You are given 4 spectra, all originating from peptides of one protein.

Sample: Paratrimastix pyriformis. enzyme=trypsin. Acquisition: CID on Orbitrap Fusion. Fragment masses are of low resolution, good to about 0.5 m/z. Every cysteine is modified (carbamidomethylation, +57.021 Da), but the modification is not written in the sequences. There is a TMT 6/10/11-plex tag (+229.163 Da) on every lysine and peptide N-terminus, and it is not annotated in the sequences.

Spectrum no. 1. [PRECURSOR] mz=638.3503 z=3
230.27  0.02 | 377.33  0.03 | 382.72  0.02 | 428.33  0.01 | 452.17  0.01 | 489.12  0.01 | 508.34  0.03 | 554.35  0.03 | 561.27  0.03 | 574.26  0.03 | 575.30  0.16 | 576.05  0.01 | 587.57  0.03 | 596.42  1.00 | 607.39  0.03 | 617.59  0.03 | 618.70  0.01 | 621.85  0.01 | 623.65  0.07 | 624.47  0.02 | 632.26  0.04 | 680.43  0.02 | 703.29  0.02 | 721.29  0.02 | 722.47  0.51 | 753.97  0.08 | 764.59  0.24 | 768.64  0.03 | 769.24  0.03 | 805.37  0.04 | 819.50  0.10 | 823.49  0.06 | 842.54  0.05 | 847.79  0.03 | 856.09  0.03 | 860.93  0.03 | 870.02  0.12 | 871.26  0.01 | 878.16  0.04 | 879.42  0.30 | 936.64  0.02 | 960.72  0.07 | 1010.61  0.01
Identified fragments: b1 377.33; b2 508.34; y4 554.35; b8^2+ 575.30; y10-H2O^2+ 587.57; y10^2+ 596.42; b3 607.39; b10^2+ 680.43; b4 722.47; b11^2+ 753.97; y6 764.59; y13^2+ 769.24; b12^2+ 819.50; b5 823.49; b13^2+ 870.02
Shortlist:
* FMVDTIGRPIFMTR 0.99

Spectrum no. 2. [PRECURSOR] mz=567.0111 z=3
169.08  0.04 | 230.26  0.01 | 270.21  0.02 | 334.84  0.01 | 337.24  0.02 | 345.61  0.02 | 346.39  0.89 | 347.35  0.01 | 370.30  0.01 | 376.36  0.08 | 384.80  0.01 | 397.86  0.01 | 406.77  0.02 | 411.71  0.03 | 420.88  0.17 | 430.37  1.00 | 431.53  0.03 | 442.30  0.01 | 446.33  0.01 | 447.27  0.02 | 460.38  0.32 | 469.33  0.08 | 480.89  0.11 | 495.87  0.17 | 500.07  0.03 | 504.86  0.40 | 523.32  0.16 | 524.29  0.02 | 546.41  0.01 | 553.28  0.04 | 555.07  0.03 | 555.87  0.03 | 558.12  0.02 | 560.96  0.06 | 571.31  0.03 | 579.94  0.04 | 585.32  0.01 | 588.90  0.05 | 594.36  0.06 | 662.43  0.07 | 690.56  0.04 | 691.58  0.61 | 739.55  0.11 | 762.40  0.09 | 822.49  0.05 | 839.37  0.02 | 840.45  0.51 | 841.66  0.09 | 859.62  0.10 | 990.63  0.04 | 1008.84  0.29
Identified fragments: y4^2+ 346.39; y1 376.36; b6^2+ 420.88; y6^2+ 430.37; b7-H2O^2+ 460.38; b7^2+ 469.33; y7^2+ 480.89; b8-H2O^2+ 495.87; b8^2+ 504.86; y2 523.32; y2 isotope 524.29; y9-H2O^2+ 555.87; b3 571.31; b10-H2O^2+ 579.94; b10^2+ 588.90; y3 594.36; b11^2+ 662.43; y4 691.58; b5 739.55; y5 762.40; b6-H2O 822.49; b6 840.45; y6 859.62; b8-H2O 990.63; b8 1008.84
Shortlist:
* LVEPATPAPAFK 0.99

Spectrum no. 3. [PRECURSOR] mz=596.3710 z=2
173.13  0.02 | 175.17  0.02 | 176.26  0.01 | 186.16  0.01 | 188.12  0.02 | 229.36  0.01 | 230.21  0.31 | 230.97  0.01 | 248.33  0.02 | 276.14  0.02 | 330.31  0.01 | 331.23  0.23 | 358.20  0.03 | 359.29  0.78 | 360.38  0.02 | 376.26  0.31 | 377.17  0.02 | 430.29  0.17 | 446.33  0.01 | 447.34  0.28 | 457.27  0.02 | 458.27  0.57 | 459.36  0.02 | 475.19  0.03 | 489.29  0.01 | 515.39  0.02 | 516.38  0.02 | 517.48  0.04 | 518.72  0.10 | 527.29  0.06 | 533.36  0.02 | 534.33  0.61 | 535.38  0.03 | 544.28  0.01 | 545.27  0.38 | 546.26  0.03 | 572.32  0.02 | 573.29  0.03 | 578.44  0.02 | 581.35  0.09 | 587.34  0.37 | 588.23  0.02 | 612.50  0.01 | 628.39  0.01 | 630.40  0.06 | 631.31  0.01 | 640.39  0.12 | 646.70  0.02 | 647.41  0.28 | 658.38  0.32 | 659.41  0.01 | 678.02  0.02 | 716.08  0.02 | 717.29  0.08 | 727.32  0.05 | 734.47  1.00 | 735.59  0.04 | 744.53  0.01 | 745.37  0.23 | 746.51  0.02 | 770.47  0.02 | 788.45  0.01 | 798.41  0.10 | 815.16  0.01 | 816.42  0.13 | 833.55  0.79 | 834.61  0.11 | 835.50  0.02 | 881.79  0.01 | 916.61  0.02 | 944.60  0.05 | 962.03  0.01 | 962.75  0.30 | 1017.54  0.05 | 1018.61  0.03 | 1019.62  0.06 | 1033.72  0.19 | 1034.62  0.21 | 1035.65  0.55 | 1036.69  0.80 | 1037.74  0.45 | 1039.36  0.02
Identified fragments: a1 331.23; y1-H2O 358.20; b1 359.29; b1 isotope 360.38; y1 376.26; y1 isotope 377.17; a2 or y2-NH3 430.29; y2 447.34; b2 458.27; b2 isotope 459.36; b3-H2O 527.29; y3 534.33; y3 isotope 535.38; b3 545.27; b3 isotope 546.26; p-H2O^2+ 587.34; b4-H2O 640.39; y4 647.41; b4 658.38; b4 isotope 659.41; b5-H2O 727.32; y5 734.47; y5 isotope 735.59; b5 745.37; b5 isotope 746.51; b6-H2O 798.41; b6 816.42; y6 833.55; y6 isotope 834.61
Shortlist:
* EVSLSAK 0.99

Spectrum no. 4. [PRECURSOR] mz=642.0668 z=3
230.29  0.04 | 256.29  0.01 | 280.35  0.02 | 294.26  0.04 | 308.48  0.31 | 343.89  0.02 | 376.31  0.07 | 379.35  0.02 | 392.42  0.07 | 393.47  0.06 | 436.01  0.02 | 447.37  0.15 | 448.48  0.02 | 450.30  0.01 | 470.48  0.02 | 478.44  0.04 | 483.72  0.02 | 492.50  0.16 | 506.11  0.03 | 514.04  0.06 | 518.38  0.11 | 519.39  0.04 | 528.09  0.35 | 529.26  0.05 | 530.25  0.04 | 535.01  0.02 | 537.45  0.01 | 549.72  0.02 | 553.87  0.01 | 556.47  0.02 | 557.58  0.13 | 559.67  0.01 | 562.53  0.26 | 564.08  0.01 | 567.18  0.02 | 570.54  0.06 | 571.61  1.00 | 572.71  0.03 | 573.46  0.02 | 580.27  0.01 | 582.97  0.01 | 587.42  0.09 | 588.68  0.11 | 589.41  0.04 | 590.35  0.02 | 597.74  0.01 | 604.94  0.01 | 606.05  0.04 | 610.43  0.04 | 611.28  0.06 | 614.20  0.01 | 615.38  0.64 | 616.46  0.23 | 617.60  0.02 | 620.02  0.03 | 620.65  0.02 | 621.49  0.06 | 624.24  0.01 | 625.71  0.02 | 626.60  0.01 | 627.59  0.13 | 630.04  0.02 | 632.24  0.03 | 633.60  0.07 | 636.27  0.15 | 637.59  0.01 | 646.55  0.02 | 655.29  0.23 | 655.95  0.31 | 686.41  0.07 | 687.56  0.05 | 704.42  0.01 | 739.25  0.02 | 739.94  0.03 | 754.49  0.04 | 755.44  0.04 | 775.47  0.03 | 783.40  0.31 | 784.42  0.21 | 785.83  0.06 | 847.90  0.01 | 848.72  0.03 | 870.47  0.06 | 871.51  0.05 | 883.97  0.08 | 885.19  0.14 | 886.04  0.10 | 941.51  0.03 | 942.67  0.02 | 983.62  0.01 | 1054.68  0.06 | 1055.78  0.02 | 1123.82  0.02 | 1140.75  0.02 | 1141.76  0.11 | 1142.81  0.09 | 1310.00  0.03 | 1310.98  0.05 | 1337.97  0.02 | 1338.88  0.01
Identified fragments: b1^2+ 294.26; y4^2+ 308.48; y5^2+ 343.89; y1 376.31; y6^2+ 392.42; y2 447.37; y2 isotope 448.48; b5^2+ 492.50; y3 518.38; y3 isotope 519.39; b6^2+ 528.09; b7-H2O^2+ 562.53; y10^2+ 570.54; b7^2+ 571.61; b1 587.42; y4 615.38; y4 isotope 616.46; b8^2+ 620.02; p-H2O^3+ 636.27; b9^2+ 655.29; y5 686.41; y6 783.40; y7 870.47; y8 941.51; y8 isotope 942.67; b6 1054.68; b6 isotope 1055.78; b7 1141.76; b7 isotope 1142.81
Shortlist:
* KPTPTASPAPAAK 0.99

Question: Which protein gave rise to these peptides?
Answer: asparagine--tRNA ligase (PAPYR_7293, A0ABQ8UDE5).

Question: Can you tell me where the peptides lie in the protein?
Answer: EVSLSAK (58-64), KPTPTASPAPAAK (81-93), LVEPATPAPAFK (100-111), FMVDTIGRPIFMTR (418-431).

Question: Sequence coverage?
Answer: 9%, that is 46 of 540 residues.